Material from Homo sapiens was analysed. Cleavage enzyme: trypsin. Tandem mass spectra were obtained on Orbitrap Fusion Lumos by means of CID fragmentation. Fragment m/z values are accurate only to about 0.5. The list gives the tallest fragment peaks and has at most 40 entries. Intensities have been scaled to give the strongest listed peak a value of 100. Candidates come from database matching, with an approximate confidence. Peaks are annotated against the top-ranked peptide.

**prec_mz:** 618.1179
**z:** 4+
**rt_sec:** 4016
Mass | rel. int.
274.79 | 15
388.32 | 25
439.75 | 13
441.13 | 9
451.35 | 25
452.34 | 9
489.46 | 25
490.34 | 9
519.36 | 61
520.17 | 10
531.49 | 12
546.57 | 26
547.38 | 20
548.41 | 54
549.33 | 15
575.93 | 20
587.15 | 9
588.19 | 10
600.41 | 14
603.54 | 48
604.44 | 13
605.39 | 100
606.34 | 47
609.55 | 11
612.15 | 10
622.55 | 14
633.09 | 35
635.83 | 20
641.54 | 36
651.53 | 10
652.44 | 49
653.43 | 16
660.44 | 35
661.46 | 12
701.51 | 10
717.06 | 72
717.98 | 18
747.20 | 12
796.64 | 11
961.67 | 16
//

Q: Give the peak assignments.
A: y1 +K(tmtpro) 451.35 | y2 +P 548.41 | y2++ 274.79 | y3 +G 605.39 | y4++ +K(tmtpro) 519.36 | y5++ +L 575.93 | y6++ +N 633.09 | y8++ +DL 747.20 | y9++ +V 796.64 | b3 +(tmtpro)-ISM(ox) 652.44 | b8++ 603.54 | b9++ +N 660.44 | b10++ +L 717.06 | b12++ +K(tmtpro)G 961.67 | b9-H2O++ 651.53 | y9+++ or y2-NH3 531.49 | y1 M+1 452.34 | y2 M+1 549.33 | y3 M+1 606.34 | b3 M+1 653.43

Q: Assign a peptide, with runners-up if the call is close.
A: (tmtpro)-ISM(ox)PEVDLNLK(tmtpro)GPK(tmtpro) (95%)

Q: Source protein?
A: Neuroblast differentiation-associated protein AHNAK (AHNAK, Q09666), residues 4129 to 4142.

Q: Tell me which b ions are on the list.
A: b3, b8, b9, b10 and b12.

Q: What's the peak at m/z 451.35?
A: What appears at m/z 451.35 is y1, namely the last residue (K), charge 1+.

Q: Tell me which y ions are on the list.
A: y1, y2, y3, y4, y5, y6, y8 and y9.